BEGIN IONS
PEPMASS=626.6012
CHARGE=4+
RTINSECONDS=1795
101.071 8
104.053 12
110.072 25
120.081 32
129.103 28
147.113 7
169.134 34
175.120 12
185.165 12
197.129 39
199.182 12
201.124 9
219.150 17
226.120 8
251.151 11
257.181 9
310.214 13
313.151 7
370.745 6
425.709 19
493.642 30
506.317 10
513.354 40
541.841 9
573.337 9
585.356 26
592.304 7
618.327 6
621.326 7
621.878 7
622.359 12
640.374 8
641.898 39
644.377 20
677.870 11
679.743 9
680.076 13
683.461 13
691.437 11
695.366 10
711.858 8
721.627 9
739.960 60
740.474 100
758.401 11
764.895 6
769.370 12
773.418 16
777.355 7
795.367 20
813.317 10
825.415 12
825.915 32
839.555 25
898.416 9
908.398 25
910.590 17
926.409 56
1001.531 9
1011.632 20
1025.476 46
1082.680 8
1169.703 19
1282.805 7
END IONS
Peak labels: [(175.12, "y1"), (513.35, "y4"), (257.18, "y4(2+)"), (683.46, "y6"), (740.47, "y7"), (370.75, "y7(2+)"), (839.56, "y8"), (910.59, "y9"), (1011.63, "y10"), (506.32, "y10(2+)"), (1082.68, "y11"), (541.84, "y11(2+)"), (1169.70, "y12"), (585.36, "y12(2+)"), (641.90, "y13(2+)"), (691.44, "y14(2+)"), (739.96, "y15(2+)"), (493.64, "y15(3+)"), (795.37, "b8"), (926.41, "b9"), (1025.48, "b10"), (777.36, "b8-H2O"), (908.40, "b9-H2O"), (185.17, "a2"), (898.42, "a9"), (169.13, "VP-CO internal"), (197.13, "VP internal"), (201.12, "IS internal"), (310.21, "PVI internal"), (104.05, "imm(M)"), (110.07, "imm(H)")]
Likeliest peptide: IVGEHGDSMVPVISATAVGGIPIKR [almost certain]
Modifications: none | Error: +5.1 ppm | Protein: Malate dehydrogenase (mdh, Q6LZI3) | Residues: 174-198 | Protein's organism: Methanococcus maripaludis | Neutral mass: 2502.376 Da
Probably mixed in: VFDKDRVALVMDHFTPQKDIEAAQQVK [z=5] - y1 147.11, y5 573.34, y6 644.38, y7 773.42, y9 1001.53

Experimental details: Organisms in this study: Nitratidesulfovibrio vulgaris str. Hildenborough and Methanococcus maripaludis S2. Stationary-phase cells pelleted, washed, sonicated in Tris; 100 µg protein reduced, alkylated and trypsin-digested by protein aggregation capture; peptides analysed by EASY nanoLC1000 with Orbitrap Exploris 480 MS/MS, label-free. Recorded for this sample: material: whole cells; medium: CCMA medium, anaerobic, 37 °C; time: stationary phase. Enzyme: trypsin. Instrument = Orbitrap Exploris 480; fragmentation = HCD.